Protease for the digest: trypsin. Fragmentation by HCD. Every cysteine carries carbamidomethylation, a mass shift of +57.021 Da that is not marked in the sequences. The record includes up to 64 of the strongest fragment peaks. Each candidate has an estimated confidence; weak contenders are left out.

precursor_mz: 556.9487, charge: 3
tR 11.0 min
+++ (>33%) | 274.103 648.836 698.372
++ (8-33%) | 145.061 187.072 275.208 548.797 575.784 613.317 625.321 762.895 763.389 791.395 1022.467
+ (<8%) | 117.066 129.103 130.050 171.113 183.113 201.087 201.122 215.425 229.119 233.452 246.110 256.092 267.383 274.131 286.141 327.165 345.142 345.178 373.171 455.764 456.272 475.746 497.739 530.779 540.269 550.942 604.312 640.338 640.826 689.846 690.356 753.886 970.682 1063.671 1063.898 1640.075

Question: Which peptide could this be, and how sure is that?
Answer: SGEVAEGEARSPSHKK, probability 99%

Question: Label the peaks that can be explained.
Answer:
mz,ion
275.21,y2
455.76,y8++
548.80,y10++
613.32,y11++
648.84,y12++
698.37,y13++
762.90,y14++
791.40,y15++
145.06,b2
274.10,b3
373.17,b4
129.10,y1-H2O
604.31,y11-H2O++
753.89,y14-H2O++
256.09,b3-H2O
117.07,a2
246.11,a3
345.18,a4
550.94,prec-H2O+++
171.11,int. VA
187.07,int. GE
201.09,int. AE
201.12,int. EV-CO
229.12,int. EV
286.14,int. GEV

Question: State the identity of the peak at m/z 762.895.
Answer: Identity of m/z 762.895: y14++ - the last 14 residues (EVAEGEARSPSHKK), charge 2+.

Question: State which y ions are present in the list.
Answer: y2, y8, y10, y11, y12, y13, y14 and y15.